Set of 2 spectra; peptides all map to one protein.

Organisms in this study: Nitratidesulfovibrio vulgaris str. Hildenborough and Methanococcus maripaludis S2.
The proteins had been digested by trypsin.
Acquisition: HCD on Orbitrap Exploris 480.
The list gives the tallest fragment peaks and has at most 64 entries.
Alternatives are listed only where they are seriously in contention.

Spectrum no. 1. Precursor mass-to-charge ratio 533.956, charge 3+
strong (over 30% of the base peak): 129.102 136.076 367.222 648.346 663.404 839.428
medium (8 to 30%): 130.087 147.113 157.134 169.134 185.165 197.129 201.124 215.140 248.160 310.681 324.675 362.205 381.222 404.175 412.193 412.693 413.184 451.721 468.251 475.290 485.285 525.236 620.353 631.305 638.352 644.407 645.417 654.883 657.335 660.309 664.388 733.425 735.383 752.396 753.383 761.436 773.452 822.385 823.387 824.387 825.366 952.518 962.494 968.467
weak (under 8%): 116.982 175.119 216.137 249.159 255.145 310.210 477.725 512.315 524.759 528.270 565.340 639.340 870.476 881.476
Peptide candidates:
#1 KRAEYISNYLNTK (firm, 99%)
Annotated peaks: y1 = 147.113; y2 = 248.160; y3 = 362.205; y4 = 475.290; y5 = 638.352; y6 = 752.396; y7 = 839.428; y8 = 952.518; b4 = 485.285; b5 = 648.346; b5^2+ = 324.675; b6 = 761.436; b6^2+ = 381.222; b8 = 962.494; y1-18 = 129.102; y1-17 = 130.087; b4-17 = 468.251; a5 = 620.353; Y immonium = 136.076

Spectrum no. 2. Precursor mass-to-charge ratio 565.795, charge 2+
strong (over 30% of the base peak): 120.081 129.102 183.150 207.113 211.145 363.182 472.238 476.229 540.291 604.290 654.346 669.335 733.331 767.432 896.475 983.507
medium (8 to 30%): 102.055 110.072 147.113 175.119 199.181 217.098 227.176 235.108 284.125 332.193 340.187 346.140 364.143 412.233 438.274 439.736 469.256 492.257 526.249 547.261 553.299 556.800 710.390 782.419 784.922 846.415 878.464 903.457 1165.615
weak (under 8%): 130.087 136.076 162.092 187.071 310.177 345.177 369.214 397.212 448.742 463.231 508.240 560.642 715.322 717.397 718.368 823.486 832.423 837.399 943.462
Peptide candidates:
#1 FSEITDKYK (firm, 99%)
Annotated peaks: y1 = 147.113; y2 = 310.177; y3 = 438.274; y4 = 553.299; y5 = 654.346; y6 = 767.432; y7 = 896.475; y7^2+ = 448.742; y8 = 983.507; y8^2+ = 492.257; b2 = 235.108; y1-18 = 129.102; y1-17 = 130.087; y7-18 = 878.464; y7-18^2+ = 439.736; b2-18 = 217.098; b3-18 = 346.140; a2 = 207.113; internal TDK = 345.177; internal TDKY = 508.240; E immonium = 102.055; F immonium = 120.081; Y immonium = 136.076
Another precursor seems to contribute: ADPLEGAPM[Oxidation]GR (2+, m/z 565.27): y1 = 175.119; b2 = 187.071; b3 = 284.125; b4 = 397.212; y4 = 476.229; b5 = 526.249; y6 = 604.290; y7 = 733.331; y8 = 846.415

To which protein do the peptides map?
DEAD/DEAH box helicase:Helicase, C-terminal (MMP1284, Q6LXR5, Methanococcus maripaludis).

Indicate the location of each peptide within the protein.
FSEITDKYK (103-111), KRAEYISNYLNTK (436-448).

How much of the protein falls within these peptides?
Coverage by residue: 22 of 811 (3%).